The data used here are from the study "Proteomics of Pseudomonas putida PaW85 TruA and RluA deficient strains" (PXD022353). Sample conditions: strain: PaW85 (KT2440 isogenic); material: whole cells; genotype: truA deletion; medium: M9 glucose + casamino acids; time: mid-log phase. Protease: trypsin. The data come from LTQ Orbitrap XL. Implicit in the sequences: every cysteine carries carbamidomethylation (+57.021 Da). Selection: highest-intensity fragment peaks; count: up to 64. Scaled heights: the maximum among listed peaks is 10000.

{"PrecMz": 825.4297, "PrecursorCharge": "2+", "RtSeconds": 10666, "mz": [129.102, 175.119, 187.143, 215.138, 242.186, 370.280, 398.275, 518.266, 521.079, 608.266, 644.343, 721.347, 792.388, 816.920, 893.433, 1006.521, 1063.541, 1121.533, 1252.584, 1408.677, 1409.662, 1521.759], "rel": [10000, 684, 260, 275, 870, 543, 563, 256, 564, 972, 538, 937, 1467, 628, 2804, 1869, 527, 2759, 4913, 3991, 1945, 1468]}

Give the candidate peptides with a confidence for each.
KLGVMDLTAICLCR, 0.99

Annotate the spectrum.
- 175.119: y1
- 608.266: y4
- 721.347: y5
- 792.388: y6
- 893.433: y7
- 1006.521: y8
- 1121.533: y9
- 1252.584: y10
- 1408.677: y12
- 1521.759: y13
- 242.186: b2
- 398.275: b4
- 644.343: b6
- 370.280: a4
- 816.920: precursor-NH3 2+
- 187.143: LT-CO internal
- 215.138: LT internal

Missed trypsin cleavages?
Missed after K1; count 1.

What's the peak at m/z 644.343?
m/z 644.343 is b6: the first 6 residues (KLGVMD), charge 1+.

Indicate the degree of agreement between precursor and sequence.
The calculated m/z equals 825.4304; accordingly, the error equals -0.9 ppm.

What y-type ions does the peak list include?
y1, y4, y5, y6, y7, y8, y9, y10, y12 and y13.